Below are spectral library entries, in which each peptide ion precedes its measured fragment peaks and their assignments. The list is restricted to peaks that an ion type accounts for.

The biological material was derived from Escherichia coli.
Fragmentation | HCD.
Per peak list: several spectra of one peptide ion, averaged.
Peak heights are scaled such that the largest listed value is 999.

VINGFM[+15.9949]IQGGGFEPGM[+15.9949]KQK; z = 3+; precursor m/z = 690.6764
101.071;82 (imm(Q))
102.055;100 (imm(E))
120.081;265 (imm(F))
129.102;224 (y1-H2O)
130.086;87 (y1-NH3)
147.113;139 (y1)
185.165;999 (a2)
213.160;270 (b2)
352.692;120 (y6^2)
466.175;91 (int. NGFM[+15.9949])
576.280;75 (y11^2)
631.798;71 (y12-NH3^2)
640.382;84 (y6-CH4SO)
696.848;73 (y13^2)
697.350;74 (y13^2 iso1)
704.377;428 (y6)
738.369;75 (y14-CH4SO^2)
770.372;110 (y14^2)
833.415;63 (y7)
840.422;119 (y16-CH4SO^2)
840.912;79 (y16-CH4SO^2 iso1)
872.420;164 (y16^2)
897.433;166 (y17-CH4SO^2)
897.937;253 (y17-CH4SO^2 iso1)
920.913;58 (y17-NH3^2)
921.423;85 (y17-NH3^2 iso1)
929.436;235 (y17^2)
929.933;324 (y17^2 iso1)
1151.549;153 (y11)
1279.610;59 (y12)
Confidence: 0.99